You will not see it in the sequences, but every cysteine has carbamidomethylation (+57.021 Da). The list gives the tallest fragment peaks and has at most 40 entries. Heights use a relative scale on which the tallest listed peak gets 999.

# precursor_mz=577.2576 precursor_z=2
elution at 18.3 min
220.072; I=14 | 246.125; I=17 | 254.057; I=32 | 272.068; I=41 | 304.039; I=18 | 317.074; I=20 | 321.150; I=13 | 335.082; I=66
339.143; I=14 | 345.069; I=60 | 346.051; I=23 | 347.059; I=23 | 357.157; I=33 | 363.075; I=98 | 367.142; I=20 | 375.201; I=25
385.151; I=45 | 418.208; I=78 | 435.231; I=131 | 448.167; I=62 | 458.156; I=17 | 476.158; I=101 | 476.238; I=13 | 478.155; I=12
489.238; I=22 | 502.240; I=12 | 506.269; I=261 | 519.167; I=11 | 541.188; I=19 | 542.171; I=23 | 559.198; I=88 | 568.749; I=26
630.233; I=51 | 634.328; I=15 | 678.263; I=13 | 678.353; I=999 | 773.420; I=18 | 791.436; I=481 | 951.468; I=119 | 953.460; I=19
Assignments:
678.353 y6
791.436 y7
506.269 y4
435.231 y3
951.468 y8
476.158 b3
363.075 b2
559.198 b4-H2O
418.208 y3-NH3
335.082 a2
448.167 a3
345.069 b2-H2O
630.233 b5-H2O
568.749 precursor-NH3++
489.238 y4-NH3
773.420 y7-H2O
458.156 b3-H2O
321.150 y2-NH3
476.238 y8++
Proposed peptide: (ac)-CCITAAPYR, good, 90%
Modified residues: acetylation on the N-terminus; Elemental formula: C48H76N14O15S2; Monoisotopic mass: 1152.5056 Da; Intensity explained: 86%; Cleavages seen: 5 of 8

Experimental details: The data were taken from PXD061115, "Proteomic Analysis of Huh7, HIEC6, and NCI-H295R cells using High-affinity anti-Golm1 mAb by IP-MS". Sample source (organism): Homo sapiens. Sample conditions: strain: HIEC-6; treatment: control IgG pull-down; extract: immunoprecipitation. Cleaved with trypsin. For these measurements the instrument was Bruker Daltonics timsTOF series.